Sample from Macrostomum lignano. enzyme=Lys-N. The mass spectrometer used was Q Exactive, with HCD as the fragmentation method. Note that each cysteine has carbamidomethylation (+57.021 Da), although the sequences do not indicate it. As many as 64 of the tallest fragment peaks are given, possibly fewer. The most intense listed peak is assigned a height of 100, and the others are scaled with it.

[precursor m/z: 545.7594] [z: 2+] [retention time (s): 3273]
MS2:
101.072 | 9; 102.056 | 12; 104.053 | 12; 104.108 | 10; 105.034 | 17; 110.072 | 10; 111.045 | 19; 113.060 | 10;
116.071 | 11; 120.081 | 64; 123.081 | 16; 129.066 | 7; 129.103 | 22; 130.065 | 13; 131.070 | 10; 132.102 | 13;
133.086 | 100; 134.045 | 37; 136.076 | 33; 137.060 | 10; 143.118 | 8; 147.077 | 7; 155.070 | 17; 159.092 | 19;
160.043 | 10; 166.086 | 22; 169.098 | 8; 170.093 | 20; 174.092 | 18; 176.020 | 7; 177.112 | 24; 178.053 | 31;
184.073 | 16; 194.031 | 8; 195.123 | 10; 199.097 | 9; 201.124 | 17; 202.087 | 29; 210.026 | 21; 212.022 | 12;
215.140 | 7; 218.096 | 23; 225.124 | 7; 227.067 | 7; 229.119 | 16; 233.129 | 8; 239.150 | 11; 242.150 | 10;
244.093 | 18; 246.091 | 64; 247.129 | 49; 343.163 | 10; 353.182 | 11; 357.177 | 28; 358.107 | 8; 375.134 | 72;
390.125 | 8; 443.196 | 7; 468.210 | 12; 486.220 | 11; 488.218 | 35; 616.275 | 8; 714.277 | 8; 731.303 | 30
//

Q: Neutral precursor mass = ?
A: Result 1089.504 Da; calc: (m/z − 1.00728) × 2.

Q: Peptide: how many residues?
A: Number of residues: 9.

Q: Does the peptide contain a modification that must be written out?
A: No modification to report.

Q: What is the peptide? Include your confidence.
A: NMELQDLLD
How sure: firm, 99%
Other possibilities: nothing close

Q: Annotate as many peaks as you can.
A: b3 = 375.134, b2 = 246.091, y2 = 247.129, y1 = 134.045, b4 = 488.218, b6 = 731.303, int. LQD = 357.177, a2 = 218.096, y2-H2O = 229.119, Imm-E = 102.056, Imm-M = 104.053, int. ELQD = 486.220, Imm-Q = 101.072, b3-NH3 = 358.107, b5 = 616.275, b6-NH3 = 714.277

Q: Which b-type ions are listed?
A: b2, b3, b4, b5 and b6.

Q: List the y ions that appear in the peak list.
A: y1 and y2.